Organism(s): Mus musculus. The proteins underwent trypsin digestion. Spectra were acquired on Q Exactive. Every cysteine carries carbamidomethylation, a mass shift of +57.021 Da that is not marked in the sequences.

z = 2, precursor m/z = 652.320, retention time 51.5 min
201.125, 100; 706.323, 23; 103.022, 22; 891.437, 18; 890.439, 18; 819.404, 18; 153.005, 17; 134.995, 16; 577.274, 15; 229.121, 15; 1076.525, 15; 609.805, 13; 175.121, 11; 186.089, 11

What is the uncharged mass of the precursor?
First m/z − 1.00728, then × 2: 1302.625 Da.

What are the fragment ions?
201.125 a2
706.323 y5
891.437 y7 13C
890.439 y7
819.404 y6
577.274 y4
229.121 b2
175.121 y1
186.089 int GQ

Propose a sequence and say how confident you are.
DIGQAIECLER
Match probability: 99%
Could also be: none in contention

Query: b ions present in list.
b2.

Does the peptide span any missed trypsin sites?
No, none.

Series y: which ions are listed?
y1, y4, y5, y6 and y7.